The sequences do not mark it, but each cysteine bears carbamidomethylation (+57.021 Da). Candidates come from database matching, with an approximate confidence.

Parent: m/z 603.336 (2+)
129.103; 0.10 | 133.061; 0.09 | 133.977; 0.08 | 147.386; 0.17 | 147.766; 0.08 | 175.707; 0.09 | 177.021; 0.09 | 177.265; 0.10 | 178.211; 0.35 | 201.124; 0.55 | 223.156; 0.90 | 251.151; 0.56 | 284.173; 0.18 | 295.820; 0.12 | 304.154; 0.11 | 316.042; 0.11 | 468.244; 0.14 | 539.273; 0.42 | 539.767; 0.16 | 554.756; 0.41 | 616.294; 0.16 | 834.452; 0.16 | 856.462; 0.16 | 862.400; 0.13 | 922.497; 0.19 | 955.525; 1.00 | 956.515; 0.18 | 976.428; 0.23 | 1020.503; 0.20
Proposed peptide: HIVTTQIEHK - highly likely, 90%
Modified residues: none; Formula: C53H88N16O16; Theoretical neutral mass: 1204.6564 Da; Bond coverage: 3 of 9; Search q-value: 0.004; Protein: cysteine desulfurase (LOC113493504, A0A7E5VG99); Protein positions: 147-156; Protein's organism: Trichoplusia ni; Precursor neutral mass: 1204.657 Da; Order not fixed by the main ion series: H1-I2, T4-E8, H9-K10
Fragment assignments: 129.103 (y1-H2O) | 201.124 (VT internal) | 223.156 (a2) | 251.151 (b2) | 284.173 (y2) | 856.462 (y7) | 922.497 (b8) | 955.525 (y8)

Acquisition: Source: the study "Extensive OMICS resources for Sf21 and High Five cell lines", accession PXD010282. Organisms in this study: Spodoptera frugiperda and Trichoplusia ni. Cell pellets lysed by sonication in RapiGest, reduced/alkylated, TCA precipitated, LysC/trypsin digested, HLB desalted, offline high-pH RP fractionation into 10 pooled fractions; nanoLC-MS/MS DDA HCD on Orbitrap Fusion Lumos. Conditions of this sample: strain: High Five; material: cells; extract: tryptic peptides, high pH reversed-phase prefractionated; method: MaxQuant Andromeda peak list, HCD FTMS. Proteins were subjected to digestion with trypsin. Where isotope peaks gave a fragment's charge, it was converted to its singly charged m/z.